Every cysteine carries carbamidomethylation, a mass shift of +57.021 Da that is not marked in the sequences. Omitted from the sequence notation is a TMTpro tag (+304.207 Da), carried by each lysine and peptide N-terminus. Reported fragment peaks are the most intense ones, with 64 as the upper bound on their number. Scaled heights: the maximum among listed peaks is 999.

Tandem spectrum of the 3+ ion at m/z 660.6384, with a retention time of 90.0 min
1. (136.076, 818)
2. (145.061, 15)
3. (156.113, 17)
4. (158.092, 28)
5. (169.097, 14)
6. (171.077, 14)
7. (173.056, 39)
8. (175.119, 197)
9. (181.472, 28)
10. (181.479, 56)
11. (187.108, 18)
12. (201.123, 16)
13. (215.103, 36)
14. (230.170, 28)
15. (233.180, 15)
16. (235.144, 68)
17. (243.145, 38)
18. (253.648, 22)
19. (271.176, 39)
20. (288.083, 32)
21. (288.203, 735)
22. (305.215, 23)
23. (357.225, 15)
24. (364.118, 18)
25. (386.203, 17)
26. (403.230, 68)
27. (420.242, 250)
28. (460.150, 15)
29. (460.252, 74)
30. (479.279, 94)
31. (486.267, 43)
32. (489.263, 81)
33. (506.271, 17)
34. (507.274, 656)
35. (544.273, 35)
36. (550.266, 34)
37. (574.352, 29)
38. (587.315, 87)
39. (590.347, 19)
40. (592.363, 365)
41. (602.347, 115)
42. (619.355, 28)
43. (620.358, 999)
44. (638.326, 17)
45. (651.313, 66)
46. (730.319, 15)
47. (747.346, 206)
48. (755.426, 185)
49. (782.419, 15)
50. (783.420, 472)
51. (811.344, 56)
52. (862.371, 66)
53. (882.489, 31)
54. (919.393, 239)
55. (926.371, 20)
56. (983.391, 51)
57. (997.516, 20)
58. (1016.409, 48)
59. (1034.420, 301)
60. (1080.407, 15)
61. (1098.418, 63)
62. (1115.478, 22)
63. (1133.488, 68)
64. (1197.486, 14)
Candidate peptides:
* DSLYVDGDCTM(ox)DIR, probability 99%
Molecular formula: C75[13C]7H131N19[15N]2O31S2; Precursor mass error: -0.2 ppm; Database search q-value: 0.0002; Measured neutral mass: 1978.893 Da; Order not shown by the fragments: none
Assignments: y1 175.119, y2 288.203, y3 403.230, y4 550.266, y5 651.313, y6 811.344, y7 926.371, y8 983.391, y9 1098.418, y10 1197.486, b1 420.242, b2 507.274, b3 620.358, b4 783.420, b5 882.489, b6 997.516, y1-NH3 158.092, y2-NH3 271.176, y3-NH3 386.203, y4-CH4SO 486.267, y5-CH4SO 587.315, y6-CH4SO 747.346, y7-CH4SO 862.371, y8-CH4SO 919.393, y9-CH4SO 1034.420, y9-H2O 1080.407, y10-CH4SO 1133.488, b2-H2O 489.263, b3-H2O 602.347, a2 479.279, a3 592.363, a4 755.426, internal DG-CO 145.061, internal DG 173.056, internal VD-CO 187.108, internal SL 201.123, internal VD 215.103, internal DGD 288.083, internal TM(ox)D 364.118, Imm-Y 136.076, intact tag 305.215

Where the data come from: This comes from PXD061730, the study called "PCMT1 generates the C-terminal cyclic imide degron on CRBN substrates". Species in the dataset: Homo sapiens and Mus musculus. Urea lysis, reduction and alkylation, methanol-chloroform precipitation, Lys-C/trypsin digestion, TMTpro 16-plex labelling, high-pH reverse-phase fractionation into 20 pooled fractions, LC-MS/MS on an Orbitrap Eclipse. Sample details: run type: fraction series; material: hippocampus; tmt channels: wild type and Crbn knockout mice (4 each); fraction: 10. The proteins underwent trypsin digestion. Which instrument and fragmentation? Orbitrap Eclipse and HCD.